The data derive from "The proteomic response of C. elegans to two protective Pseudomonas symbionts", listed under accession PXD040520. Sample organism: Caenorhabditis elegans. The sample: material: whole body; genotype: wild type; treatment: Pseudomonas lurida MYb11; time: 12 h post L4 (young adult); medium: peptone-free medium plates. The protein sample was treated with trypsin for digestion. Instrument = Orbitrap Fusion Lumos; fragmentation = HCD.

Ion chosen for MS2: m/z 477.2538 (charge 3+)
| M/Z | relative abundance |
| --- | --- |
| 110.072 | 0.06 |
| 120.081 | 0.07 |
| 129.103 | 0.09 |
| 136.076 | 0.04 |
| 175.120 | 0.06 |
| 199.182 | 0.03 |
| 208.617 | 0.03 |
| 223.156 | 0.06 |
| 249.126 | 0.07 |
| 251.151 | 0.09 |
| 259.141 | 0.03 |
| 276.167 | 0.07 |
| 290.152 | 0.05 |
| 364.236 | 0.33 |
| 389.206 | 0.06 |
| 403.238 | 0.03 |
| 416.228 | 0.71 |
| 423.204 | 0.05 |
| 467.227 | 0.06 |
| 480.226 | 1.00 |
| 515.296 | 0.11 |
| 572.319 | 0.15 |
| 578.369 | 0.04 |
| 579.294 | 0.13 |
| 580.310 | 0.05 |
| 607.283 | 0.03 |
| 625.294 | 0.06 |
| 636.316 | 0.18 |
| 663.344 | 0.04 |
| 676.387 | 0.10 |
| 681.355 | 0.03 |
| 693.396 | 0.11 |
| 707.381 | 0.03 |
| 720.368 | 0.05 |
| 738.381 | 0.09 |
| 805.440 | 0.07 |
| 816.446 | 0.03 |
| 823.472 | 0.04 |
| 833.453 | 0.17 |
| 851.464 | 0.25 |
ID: LLHITDTGVGM(+15.99)TR
Chance of being right: 0.99
Modified residues: oxidation on M11
Calculated monoisotopic mass: 1428.7395 Da
Precursor mass error: +0.0 ppm
Share of listed intensity explained: 80%
Taxon: Caenorhabditis elegans
Neutral mass: 1428.740 Da
Labelled peaks:
175.120 y1
276.167 y2
423.204 y3
480.226 y4
579.294 y5
290.152 y5^2+
636.316 y6
364.236 b3
578.369 b5
693.396 b6
851.464 b8
259.141 y2-NH3
416.228 y4-CH4SO
515.296 y5-CH4SO
572.319 y6-CH4SO
833.453 b8-H2O
199.182 a2
823.472 a8
223.156 internal-LH-CO
251.151 internal-LH
467.227 internal-HITD
110.072 imm. H